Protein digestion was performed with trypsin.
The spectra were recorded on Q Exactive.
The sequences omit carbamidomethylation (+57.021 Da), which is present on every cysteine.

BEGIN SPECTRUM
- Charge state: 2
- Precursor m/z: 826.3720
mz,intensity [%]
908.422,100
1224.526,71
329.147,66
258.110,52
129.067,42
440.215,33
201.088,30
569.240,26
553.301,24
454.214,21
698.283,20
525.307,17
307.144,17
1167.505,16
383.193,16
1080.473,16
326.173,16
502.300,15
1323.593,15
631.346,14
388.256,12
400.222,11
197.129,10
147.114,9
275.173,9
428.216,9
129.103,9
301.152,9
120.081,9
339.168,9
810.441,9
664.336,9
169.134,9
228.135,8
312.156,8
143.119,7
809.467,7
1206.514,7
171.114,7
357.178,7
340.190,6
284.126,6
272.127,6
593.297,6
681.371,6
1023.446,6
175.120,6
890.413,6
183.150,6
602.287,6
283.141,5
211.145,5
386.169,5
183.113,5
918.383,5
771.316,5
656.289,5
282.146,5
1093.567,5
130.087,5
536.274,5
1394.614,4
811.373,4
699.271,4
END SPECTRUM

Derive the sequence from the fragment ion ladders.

Precursor m/z 826.3720, charge 2+, neutral mass 1650.729 Da.

Starting from water plus a proton (19.018), the y series reads from the C-terminus:
y1 147.114: +128.096 = K
y2 307.144: +160.030 = C(+57.02)
y3 454.214: +147.070 = F
y4 569.240: +115.026 = D
y5 698.283: +129.043 = E
y6 811.373: +113.090 = L/I
y7 908.422: +97.049 = P
y8 1023.446: +115.024 = D
y9 1080.473: +57.027 = G
y10 1167.505: +87.032 = S
y11 1224.526: +57.021 = G
y12 1323.593: +99.067 = V
What remains between the final y ion and the whole peptide (MH+)? 328.14 = residues left unassigned

For the b series, read from the N-terminus and start from a proton (1.007):
b 129.067: +128.060 = maybe Q, or A + G; order not shown
b 258.110: +129.043 = E
b 329.147: +71.037 = A
b 428.216: +99.069 = V

These steps get as far as (128.060 Da)EAVGSGDPLEDFCK, leaving the gaps open. Mass does not tell L from I, so L stands for either.

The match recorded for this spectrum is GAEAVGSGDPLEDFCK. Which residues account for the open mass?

The gap of 128.060 is GA, calculated 128.059.
The peptide's calculated mass is 1650.720 Da.

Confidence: 99%
Annotated peaks:
908.422  y(7)
1224.526  y(11)
329.147  b(4)
258.110  b(3)
129.067  b(2)
201.088  AE internal
569.240  y(4)
454.214  y(3)
698.283  y(5)
307.144  y(2)
1167.505  y(10)
383.193  GDPL internal
1080.473  y(9)
326.173  DPL internal
1323.593  y(12)
400.222  a(5)
147.114  y(1)
428.216  b(5)
129.103  y(1)-H2O
301.152  a(4)
120.081  imm(F)
228.135  AVG internal
143.119  AV-CO internal
1206.514  y(11)-H2O
171.114  AV internal
357.178  EAVG internal
340.190  PLE internal
272.127  AEA internal
1023.446  y(8)
890.413  y(7)-H2O
183.150  PL-CO internal
602.287  PLEDF internal
211.145  PL internal
130.087  y(1)-NH3
811.373  y(6)